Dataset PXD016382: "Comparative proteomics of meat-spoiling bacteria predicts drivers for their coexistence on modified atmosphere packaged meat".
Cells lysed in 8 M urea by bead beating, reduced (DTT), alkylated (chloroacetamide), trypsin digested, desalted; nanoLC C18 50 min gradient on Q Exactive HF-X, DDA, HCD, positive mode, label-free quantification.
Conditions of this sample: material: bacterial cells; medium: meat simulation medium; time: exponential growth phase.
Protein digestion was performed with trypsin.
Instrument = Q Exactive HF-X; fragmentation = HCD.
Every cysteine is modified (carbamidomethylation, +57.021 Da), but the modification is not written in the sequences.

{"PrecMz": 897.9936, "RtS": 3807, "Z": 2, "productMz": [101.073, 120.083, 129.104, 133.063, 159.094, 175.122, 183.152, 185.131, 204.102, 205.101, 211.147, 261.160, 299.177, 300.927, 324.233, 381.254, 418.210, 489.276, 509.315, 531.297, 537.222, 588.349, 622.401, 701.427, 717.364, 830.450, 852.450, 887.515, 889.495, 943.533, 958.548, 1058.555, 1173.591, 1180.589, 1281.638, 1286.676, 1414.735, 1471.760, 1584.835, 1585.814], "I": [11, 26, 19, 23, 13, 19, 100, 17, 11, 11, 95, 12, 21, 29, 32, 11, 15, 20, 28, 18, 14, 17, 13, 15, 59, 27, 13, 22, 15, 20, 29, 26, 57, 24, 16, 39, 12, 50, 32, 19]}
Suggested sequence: PILGQIDDLIGEINER 70%; PIIGQIDDLIGEINER 30%
Leucine and isoleucine cannot be told apart here.
Measured neutral mass: 1793.973 Da
Peak identities (first sequence): y1 = 175.122, y3 = 418.210, y4 = 531.297, y6 = 717.364, y7 = 830.450, y8 = 943.533, y9 = 1058.555, y10 = 1173.591, y11 = 1286.676, y12 = 1414.735, y13 = 1471.760, y14 = 1584.835, b2 = 211.147, b3 = 324.233, b4 = 381.254, b5 = 509.315, b6 = 622.401, b8 = 852.450, a2 = 183.152, internal-LGQ = 299.177, imm Q = 101.073